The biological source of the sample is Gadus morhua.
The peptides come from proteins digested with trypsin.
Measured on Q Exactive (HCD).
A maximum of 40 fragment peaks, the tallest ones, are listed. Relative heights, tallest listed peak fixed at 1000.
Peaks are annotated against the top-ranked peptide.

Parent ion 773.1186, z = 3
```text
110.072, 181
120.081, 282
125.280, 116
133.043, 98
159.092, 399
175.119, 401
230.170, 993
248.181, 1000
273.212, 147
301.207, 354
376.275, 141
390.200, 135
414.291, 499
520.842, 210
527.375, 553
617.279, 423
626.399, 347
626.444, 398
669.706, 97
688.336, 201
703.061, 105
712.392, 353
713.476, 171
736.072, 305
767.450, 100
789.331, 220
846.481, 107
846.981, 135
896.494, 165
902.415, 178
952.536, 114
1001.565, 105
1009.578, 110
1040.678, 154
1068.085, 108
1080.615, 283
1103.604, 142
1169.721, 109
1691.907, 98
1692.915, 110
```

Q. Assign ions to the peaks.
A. {"y1": 175.119, "y5": 626.399, "y7": 1040.678, "y7 2+": 520.842, "y8": 1169.721, "y12": 1691.907, "y14 2+": 952.536, "b1": 301.207, "b2": 414.291, "b3": 527.375, "b4": 626.444, "b5": 713.476, "b7": 1001.565, "b11 2+": 846.481, "a1": 273.212, "prec-NH3 3+": 767.450, "imm F": 120.081, "imm C(cam)": 133.043, "cleaved tag": 230.170, "b11 2+ 13C": 846.981, "y12 13C": 1692.915}

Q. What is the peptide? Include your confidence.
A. {"[TMT6plex]-ALIVSC[Carbamidomethyl]QFEGK[TMT6plex]PLLQR": "99%"}

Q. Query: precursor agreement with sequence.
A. Referenced to the computed m/z of 773.1204, the error is -2.3 ppm.

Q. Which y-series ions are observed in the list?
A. y1, y5, y7, y8, y12 and y14.